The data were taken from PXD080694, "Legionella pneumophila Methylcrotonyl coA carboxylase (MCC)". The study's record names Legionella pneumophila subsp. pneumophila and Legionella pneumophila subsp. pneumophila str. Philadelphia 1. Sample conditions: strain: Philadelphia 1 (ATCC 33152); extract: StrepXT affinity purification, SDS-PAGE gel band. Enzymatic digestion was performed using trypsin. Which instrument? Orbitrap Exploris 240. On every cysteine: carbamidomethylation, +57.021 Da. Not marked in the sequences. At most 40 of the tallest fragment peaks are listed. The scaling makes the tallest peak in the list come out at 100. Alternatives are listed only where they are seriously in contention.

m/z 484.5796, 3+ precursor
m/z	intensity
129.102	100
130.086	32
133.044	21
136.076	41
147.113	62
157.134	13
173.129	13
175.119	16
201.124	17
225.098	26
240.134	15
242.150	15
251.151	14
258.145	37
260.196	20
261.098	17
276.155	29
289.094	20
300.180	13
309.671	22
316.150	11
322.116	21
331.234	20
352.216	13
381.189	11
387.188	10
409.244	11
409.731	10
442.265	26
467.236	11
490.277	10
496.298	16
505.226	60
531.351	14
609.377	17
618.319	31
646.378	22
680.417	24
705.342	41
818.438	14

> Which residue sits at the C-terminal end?
Lysine (K).

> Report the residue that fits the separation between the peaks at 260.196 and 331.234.
For a gap of 71.038, the match is alanine (A), with residue mass 71.037.

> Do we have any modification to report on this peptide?
Yep: oxidation on M5.

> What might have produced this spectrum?
- KLAEM[+15.9949]GCDSIAIK (confidence 0.99)

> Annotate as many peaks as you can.
y1-H2O = 129.10, y1 = 147.11, y1-NH3 = 130.09, b4 = 442.27, y6 = 646.38, immonium C(cam) = 133.04, y3 = 331.23, y2 = 260.20, y5 = 531.35, internal DSI = 316.15, internal DSIA = 387.19

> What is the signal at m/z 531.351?
The ion y5 gives the peak at m/z 531.351; it corresponds to the last 5 residues (SIAIK), charge 1+.